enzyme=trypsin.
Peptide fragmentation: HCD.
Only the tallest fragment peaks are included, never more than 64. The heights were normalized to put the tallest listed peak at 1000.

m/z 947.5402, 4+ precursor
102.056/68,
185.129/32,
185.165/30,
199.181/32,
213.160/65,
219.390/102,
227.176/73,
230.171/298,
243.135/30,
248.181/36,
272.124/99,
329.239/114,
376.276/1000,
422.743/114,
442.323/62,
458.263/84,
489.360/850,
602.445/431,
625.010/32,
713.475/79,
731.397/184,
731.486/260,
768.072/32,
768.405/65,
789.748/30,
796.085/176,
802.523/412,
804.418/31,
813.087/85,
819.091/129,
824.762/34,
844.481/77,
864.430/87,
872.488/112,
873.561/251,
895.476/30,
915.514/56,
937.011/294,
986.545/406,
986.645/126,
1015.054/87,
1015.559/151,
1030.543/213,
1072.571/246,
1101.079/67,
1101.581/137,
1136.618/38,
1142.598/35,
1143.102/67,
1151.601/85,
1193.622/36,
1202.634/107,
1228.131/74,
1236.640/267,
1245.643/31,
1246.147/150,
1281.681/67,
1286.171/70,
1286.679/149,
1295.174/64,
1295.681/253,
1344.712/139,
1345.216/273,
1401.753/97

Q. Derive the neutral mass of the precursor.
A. Taking the proton mass 1.00728 off the m/z and then multiplying by 4 gives 3786.132 Da.

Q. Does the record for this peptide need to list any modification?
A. Yep: a TMT 6/10/11-plex tag on the N-terminus, carbamidomethylation on C3, a TMT 6/10/11-plex tag on K11 and a TMT 6/10/11-plex tag on K29.

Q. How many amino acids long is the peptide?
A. A total of 29 residues.

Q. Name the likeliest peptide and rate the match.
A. [+229.1629]-VLC[+57.0215]ELADLQDK[+229.1629]EVGDGTTSVVIIAAELLK[+229.1629] (high)

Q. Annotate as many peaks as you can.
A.
376.28,y1
489.36,y2
602.45,y3
731.49,y4
802.52,y5
873.56,y6
986.65,y7
329.24,b1
442.32,b2
731.40,b4
844.48,b5
915.51,b6
1030.54,b7
872.49,b11(2+)
937.01,b12(2+)
986.55,b13(2+)
1015.05,b14(2+)
1072.57,b15(2+)
1101.08,b16(2+)
1151.60,b17(2+)
1245.64,b19(2+)
1295.17,b20(2+)
1344.71,b21(2+)
713.48,y4-H2O
1142.60,b17-H2O(2+)
1193.62,b18-NH3(2+)
1236.64,b19-H2O(2+)
1286.17,b20-H2O(2+)
185.13,internal LA
185.17,internal VI-CO
199.18,internal II-CO
213.16,internal VI
227.18,internal II
243.14,internal EL
272.12,internal VGD
102.06,imm. E
230.17,tag ion
1015.56,b14(2+) M+1
1101.58,b16(2+) M+1
1143.10,b17-H2O(2+) M+1
1286.68,b20-H2O(2+) M+1
1345.22,b21(2+) M+1

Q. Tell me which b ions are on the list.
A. b1, b2, b4, b5, b6, b7, b11, b12, b13, b14, b15, b16, b17, b19, b20 and b21.

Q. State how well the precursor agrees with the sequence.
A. The expected m/z is 947.5400, making the error +0.2 ppm.

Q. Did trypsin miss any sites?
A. It contains 1, located after K11.